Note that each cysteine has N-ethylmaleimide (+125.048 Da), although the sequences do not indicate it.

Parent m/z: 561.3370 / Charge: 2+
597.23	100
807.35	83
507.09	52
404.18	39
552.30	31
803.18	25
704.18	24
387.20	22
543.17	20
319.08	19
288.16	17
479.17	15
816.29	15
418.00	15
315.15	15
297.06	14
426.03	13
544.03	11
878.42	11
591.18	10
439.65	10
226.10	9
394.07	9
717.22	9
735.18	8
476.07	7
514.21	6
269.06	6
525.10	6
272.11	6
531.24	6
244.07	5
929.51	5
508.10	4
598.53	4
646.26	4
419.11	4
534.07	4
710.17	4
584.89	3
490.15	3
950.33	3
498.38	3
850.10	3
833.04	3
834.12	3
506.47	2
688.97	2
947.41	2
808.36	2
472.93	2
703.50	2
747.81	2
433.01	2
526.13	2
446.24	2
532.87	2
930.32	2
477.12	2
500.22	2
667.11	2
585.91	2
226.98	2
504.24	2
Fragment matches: 288.16 (y2 +LR), 387.20 (y3 +V), 500.22 (y4 +L), 597.23 (y5 +P), 807.35 (y7 +PL), 404.18 (y7(2+)), 878.42 (y8 +A), 439.65 (y8(2+)), 244.07 (b2 +EN), 315.15 (b3 +A), 525.10 (b5 +PL), 735.18 (b7 +PL), 947.41 (b9 +VL), 226.10 (b2-H2O), 297.06 (b3-H2O), 394.07 (b4-H2O), 507.09 (b5-H2O), 717.22 (b7-H2O), 816.29 (b8-H2O), 929.51 (b9-H2O), 552.30 (parent-H2O(2+)), 526.13 (b5 iso1), 808.36 (y7 iso1)
Candidate: ENAPLPLVLR (prob. 0.99)
Modifications: none | Precursor error: -0.9 ppm | Intensity explained: 64% | Bond coverage: 7 of 9 | Neutral mass: 1120.659 Da

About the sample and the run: The protease here was trypsin. The fragmentation method was CID, and the measurements were made on Orbitrap Fusion Lumos. The fragment scans are low resolution (about ±0.5 m/z).